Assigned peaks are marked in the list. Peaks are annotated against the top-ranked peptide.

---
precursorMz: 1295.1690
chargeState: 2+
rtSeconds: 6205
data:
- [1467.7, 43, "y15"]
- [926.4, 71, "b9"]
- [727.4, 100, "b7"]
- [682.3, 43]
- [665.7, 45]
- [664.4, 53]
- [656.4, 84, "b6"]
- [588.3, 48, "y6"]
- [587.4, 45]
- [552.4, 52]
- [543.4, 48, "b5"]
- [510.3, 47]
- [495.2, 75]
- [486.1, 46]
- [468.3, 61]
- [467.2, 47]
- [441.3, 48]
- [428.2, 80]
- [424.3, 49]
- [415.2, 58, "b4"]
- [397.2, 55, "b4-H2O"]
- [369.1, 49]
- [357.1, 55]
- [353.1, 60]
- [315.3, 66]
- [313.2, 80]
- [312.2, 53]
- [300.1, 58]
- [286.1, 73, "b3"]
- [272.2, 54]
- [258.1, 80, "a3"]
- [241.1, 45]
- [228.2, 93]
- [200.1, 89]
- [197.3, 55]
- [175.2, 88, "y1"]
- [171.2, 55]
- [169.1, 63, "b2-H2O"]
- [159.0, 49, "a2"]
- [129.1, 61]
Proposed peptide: DAVEQLAQAPVPAYGVSTGFGALATR (prob. 90%)
PTMs: none
Monoisotopic mass: 2588.3235 Da
Error: -0.0 ppm
Intensity explained: 35%
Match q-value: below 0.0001
Taxon: Mycolicibacterium smegmatis
Observed mass: 2588.323 Da
Residues whose order the peaks leave open: D1-V3, Q8-A9, P10-V11, P12-F20, G21-T25

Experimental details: Material from Mycolicibacterium smegmatis was analysed. Experimental condition: material: whole cells; medium: Middlebrook 7H9; time: mid-exponential phase (OD600 0.8); genotype: nagA deletion mutant. The proteins underwent trypsin digestion. Analysis was carried out on Orbitrap Fusion. Fragments were measured at unit resolution, so match them within 0.5 m/z.